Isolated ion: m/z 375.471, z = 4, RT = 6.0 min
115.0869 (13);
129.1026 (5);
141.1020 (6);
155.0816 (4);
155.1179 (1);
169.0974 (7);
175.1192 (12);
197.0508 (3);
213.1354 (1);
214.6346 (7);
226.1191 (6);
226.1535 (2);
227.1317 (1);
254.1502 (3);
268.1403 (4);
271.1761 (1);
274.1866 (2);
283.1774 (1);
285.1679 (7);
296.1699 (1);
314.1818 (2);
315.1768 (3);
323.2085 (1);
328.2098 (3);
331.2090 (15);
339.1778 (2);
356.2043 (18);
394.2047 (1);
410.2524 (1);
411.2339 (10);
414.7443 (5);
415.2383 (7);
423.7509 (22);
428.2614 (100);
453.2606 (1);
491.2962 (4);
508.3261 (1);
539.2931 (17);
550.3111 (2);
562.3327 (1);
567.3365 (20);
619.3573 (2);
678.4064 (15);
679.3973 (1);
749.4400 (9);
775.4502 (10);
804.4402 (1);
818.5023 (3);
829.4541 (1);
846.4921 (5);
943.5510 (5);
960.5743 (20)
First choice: QRAPPKPAPQPGVR (0.99)
Chemical formula: C66H111N23O17
Theoretical neutral mass: 1497.8528 Da
Explained intensity: 78%
Bonds covered: 12 of 13
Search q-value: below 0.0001
Protein: Phosphoacetylglucosamine mutase (SMACR_05188, A0A8S8ZSI7)
Protein's organism: Sordaria macrospora
Residues whose order the peaks leave open: Q1-R2
Fragment annotation: y1 at 175.1192; y2 at 274.1866; y3 at 331.2090; y4 at 428.2614; y4++ at 214.6346; y8++ at 411.2339; b2 at 285.1679; b3 at 356.2043; b4 at 453.2606; b4++ at 227.1317; b5 at 550.3111; b6 at 678.4064; b7 at 775.4502; b8 at 846.4921; b8++ at 423.7509; b9 at 943.5510; y3-NH3 at 314.1818; y4-H2O at 410.2524; y5-NH3 at 539.2931; y8-NH3 at 804.4402; b2-NH3 at 268.1403; b3-NH3 at 339.1778; b8-H2O++ at 414.7443; b8-NH3++ at 415.2383; a3 at 328.2098; a8 at 818.5023; int(AP-CO) at 141.1020; int(PG) at 155.0816; int(AP) at 169.0974; int(PQ) at 226.1191; int(PK) at 226.1535; int(PGV) at 254.1502; int(PPK) at 323.2085; int(PPKPA) at 491.2962; int(PKPAPQ) at 619.3573

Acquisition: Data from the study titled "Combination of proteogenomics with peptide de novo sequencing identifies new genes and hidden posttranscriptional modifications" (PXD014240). Taxonomy: Sordaria macrospora. Recorded for this sample: strain: R19027 (wild type); genotype: wild type; genome: PRJNA391581; material: mycelium; time: 7 days; medium: BMM liquid medium; method: trypsin digestion, pH 8. The protease used was trypsin.